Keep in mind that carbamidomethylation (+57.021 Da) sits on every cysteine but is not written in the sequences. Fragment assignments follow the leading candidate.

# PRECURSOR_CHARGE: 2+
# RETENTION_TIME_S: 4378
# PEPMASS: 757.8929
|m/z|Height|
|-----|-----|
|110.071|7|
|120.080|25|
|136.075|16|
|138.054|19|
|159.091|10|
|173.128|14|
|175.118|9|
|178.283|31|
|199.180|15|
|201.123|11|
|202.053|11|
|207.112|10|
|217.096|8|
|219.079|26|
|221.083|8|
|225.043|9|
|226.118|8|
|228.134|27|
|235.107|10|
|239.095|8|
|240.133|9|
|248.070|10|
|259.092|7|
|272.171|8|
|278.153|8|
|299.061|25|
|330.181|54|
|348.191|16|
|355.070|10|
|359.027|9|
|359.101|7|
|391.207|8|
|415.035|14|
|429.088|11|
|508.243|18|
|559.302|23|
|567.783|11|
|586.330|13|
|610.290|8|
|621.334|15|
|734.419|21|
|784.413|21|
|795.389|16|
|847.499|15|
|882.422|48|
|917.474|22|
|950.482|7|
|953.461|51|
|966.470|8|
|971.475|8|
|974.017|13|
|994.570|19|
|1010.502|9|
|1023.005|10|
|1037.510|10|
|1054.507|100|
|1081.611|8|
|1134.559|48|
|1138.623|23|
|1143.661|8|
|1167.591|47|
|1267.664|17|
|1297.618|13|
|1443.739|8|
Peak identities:
y2+: 278.153
y4+: 508.243
y7+: 795.389
y8+: 882.422
y9+: 953.461
y10+: 1054.507
y11+: 1167.591
b2+: 235.107
b3+: 348.191
b2-H2O+: 217.096
b3-H2O+: 330.181
a2+: 207.112
imm(F): 120.080
Peptide call: FSLLTASSSITEMK [0.99]
Elemental formula: C66H111N15O23S
Explained intensity: 37%
Neutral mass: 1513.771 Da
Order taken from the database: F1-S2, S8-I10, T11-E12, M13-K14

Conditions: Source species: Homo sapiens. Sample conditions: strain: U2OS; material: cells; genotype: overexpression of TMEM55B-GFP; extract: GFP immunoprecipitation, gel bands. Protease: trypsin. Acquired on Orbitrap Fusion Lumos with HCD.